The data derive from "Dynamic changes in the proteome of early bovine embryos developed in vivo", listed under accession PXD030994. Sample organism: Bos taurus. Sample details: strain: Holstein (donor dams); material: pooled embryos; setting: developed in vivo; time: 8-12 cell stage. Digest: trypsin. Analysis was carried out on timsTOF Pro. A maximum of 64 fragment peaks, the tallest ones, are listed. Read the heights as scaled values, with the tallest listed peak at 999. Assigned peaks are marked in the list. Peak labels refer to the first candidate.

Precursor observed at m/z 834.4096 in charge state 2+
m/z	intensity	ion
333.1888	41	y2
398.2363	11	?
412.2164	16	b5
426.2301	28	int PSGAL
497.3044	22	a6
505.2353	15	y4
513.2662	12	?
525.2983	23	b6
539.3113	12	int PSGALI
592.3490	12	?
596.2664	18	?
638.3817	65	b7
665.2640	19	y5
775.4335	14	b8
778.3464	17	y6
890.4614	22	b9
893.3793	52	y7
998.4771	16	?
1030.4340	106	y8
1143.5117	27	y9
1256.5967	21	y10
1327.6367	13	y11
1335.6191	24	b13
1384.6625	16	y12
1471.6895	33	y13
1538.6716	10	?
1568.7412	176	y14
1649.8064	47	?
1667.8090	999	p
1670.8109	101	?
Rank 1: VPSGALIHDIC[+57.0215]GDWK, 99%
Modifications: carbamidomethylation on C11
Theoretical neutral mass: 1666.8137 Da
Explained intensity: 89%
Cleavages seen: 12 of 14
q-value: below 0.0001
Source protein: NACHT domain-containing protein (LOC100301263, G3N2C1)
Location: 161-175
Neutral mass: 1666.805 Da
Residues the ladder does not order: G12-D13, W14-K15